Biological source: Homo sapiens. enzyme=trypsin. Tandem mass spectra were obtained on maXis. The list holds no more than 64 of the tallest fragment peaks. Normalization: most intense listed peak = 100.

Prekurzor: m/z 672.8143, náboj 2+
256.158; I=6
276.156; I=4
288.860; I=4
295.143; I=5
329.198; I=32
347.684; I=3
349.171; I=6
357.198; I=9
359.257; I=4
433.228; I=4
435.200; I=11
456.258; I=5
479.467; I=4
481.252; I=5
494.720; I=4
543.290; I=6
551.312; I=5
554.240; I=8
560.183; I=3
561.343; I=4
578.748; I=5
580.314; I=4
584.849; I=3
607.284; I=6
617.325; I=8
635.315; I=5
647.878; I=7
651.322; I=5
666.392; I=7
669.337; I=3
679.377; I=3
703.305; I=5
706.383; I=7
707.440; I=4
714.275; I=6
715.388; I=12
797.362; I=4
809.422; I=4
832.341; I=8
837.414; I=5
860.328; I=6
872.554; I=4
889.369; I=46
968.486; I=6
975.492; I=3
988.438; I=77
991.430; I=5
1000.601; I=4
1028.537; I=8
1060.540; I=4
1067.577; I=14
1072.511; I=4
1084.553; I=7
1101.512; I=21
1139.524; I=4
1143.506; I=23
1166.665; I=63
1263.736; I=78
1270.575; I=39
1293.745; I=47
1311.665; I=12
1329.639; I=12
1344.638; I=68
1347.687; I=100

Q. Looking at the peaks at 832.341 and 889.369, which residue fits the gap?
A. Subtraction gives 57.028, which matches the residue mass of glycine (G) (57.021).

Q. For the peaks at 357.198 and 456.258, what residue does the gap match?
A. Peak-to-peak difference 99.060; matches valine (V), residue mass 99.068.

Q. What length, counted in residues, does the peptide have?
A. The peptide has 10 residues.

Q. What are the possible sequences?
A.
1. [Carbamidomethyl]-WLVGEMHC[Carbamidomethyl]QK | 0.85

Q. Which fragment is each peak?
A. 329.198 = a2, 357.198 = b2, 435.200 = y3, 456.258 = b3, 494.720 = y8++, 703.305 = y5, 832.341 = y6, 889.369 = y7, 988.438 = y8, 1101.512 = y9

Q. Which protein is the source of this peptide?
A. Complement component C7 (C7, P10643), residues 619 to 628.

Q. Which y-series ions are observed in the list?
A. y3, y5, y6, y7, y8 and y9.